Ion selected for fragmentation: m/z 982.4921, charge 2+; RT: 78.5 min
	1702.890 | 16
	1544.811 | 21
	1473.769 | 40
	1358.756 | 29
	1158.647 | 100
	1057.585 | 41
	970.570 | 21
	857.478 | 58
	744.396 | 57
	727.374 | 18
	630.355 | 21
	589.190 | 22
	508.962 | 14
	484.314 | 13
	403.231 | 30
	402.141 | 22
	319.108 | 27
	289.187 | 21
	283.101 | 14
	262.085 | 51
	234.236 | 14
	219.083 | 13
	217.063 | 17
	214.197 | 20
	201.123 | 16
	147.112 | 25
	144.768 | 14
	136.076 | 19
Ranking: {"M(+15.99)NGTADSITSIINNLNAAK": "very strong"}
Modified residues: oxidation on M1
Elemental formula: C80H138N24O31S
Matched intensity: 82%
Bonds covered: 14 of 18
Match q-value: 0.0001
Taxon: Aspergillus brasiliensis
Stretches of unproven order: M1-N2, S7-I8, N14-L15
Marked peaks: 147.112 -> y1; 201.123 -> y2-17; 262.085 -> b2; 289.187 -> y3; 319.108 -> b3; 402.141 -> b4-18; 403.231 -> y4; 589.190 -> b6-17; 630.355 -> y6; 727.374 -> y7-17; 744.396 -> y7; 857.478 -> y8; 970.570 -> y9; 1057.585 -> y10; 1158.647 -> y11; 1358.756 -> y13; 1473.769 -> y14; 1544.811 -> y15; 1702.890 -> y17

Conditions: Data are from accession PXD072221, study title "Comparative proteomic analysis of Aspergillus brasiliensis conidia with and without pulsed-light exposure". Taxon: Aspergillus brasiliensis CBS 101740. Conditions of this sample: strain: CBS 101740; material: conidia; treatment: pulsed light; dose: 1.24 J/cm2. Cleavage enzyme: trypsin. What were the spectra measured on? Q Exactive HF.